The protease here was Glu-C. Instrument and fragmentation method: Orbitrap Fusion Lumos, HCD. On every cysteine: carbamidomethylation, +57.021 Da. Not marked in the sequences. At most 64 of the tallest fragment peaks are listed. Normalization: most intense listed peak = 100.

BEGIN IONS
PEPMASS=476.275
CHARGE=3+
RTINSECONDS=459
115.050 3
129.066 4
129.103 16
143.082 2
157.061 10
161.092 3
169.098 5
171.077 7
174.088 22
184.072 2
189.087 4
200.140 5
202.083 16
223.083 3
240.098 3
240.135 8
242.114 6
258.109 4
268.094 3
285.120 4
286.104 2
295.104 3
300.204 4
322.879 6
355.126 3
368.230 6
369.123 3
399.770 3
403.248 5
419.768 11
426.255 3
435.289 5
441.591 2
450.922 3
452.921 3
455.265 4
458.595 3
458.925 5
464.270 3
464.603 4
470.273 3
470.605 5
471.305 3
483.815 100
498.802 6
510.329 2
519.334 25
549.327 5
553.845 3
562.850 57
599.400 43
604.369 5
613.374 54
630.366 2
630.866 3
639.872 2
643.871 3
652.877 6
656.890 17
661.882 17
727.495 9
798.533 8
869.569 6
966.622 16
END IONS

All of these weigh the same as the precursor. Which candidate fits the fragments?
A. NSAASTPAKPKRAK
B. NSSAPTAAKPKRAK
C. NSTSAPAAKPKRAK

Answer C: NSTSAPAAKPKRAK. Matched b and y ions stand at 8 for A, 10 for B and 14 for C.

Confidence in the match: near certain, 99%
Peak annotations: 129.103 -> y1-H2O, 143.082 -> int. AA, 161.092 -> int. ST-CO, 169.098 -> int. AP, 171.077 -> int. ST-H2O, 174.088 -> a2, 184.072 -> b2-H2O, 189.087 -> int. ST, 200.140 -> y2-H2O, 202.083 -> b2, 240.135 -> int. APA, 285.120 -> b3-H2O, 286.104 -> b3-NH3, 300.204 -> y5²⁺, 368.230 -> int. PAAK, 399.770 -> y7²⁺, 435.289 -> y8²⁺, 470.273 -> prec-H2O³⁺, 470.605 -> prec-NH3³⁺, 483.815 -> y9²⁺, 519.334 -> y10²⁺, 553.845 -> y11-H2O²⁺, 562.850 -> y11²⁺, 599.400 -> y5, 604.369 -> y12-H2O²⁺, 613.374 -> y12²⁺, 656.890 -> y13²⁺, 727.495 -> y6, 798.533 -> y7, 869.569 -> y8, 966.622 -> y9